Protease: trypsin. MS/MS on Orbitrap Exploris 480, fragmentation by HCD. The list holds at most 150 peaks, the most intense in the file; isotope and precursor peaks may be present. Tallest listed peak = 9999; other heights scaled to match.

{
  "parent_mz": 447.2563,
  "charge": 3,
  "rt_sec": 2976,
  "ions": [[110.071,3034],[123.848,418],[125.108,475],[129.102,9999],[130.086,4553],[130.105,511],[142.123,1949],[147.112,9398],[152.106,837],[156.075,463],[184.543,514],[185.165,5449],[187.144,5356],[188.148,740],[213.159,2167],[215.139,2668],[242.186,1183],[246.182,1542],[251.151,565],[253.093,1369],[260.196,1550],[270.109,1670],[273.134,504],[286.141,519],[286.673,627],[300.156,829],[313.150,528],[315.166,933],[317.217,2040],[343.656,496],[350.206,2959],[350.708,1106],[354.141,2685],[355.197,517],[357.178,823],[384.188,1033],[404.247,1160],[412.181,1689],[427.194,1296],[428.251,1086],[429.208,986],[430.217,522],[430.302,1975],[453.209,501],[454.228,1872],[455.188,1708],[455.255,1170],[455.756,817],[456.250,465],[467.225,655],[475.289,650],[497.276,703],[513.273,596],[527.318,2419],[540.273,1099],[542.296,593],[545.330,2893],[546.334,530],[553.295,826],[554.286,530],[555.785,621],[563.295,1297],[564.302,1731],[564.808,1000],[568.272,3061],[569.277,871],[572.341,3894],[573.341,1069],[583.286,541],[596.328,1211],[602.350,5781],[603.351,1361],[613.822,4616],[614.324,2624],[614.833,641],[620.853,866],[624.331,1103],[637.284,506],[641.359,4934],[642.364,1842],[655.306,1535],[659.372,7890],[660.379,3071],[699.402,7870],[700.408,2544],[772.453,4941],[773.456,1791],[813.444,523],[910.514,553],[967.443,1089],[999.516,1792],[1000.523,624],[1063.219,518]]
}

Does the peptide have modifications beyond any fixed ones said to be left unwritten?
No, nothing to report.

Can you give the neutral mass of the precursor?
Take the m/z, subtract 1.00728, multiply what remains by 3, and you get 1338.747 Da.

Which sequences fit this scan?
VLKGENPGDIAVK - very strong

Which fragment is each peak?
147.11 (y1) | 246.18 (y2) | 317.22 (y3) | 430.30 (y4) | 545.33 (y5) | 602.35 (y6) | 699.40 (y7) | 350.21 (y7 2+) | 813.44 (y8) | 999.52 (y10) | 564.30 (y11 2+) | 620.85 (y12 2+) | 213.16 (b2) | 527.32 (b5) | 641.36 (b6) | 129.10 (y1-H2O) | 130.09 (y1-NH3) | 555.79 (y11-NH3 2+) | 624.33 (b6-NH3) | 185.17 (a2) | 270.11 (int(PGD)) | 286.14 (int(GDI)) | 300.16 (int(DIA)) | 315.17 (int(KGE)) | 357.18 (int(GDIA)) | 428.25 (int(LKGE)) | 429.21 (int(KGEN)) | 454.23 (int(PGDIA)) | 553.30 (int(PGDIAV)) | 130.11 (y1-H2O isotope) | 350.71 (y7 2+ isotope) | 546.33 (y5 isotope) | 564.81 (y11 2+ isotope) | 603.35 (y6 isotope) | 642.36 (b6 isotope) | 700.41 (y7 isotope) | 1000.52 (y10 isotope)

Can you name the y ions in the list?
y1, y2, y3, y4, y5, y6, y7, y8, y10, y11 and y12.

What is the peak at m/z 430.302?
The annotation at m/z 430.302 is y4, which stands for the last 4 residues (IAVK), charge 1+.

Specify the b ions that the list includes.
b2, b5 and b6.

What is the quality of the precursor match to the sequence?
Taking 447.2575 as the calculated m/z, the error equals -2.7 ppm.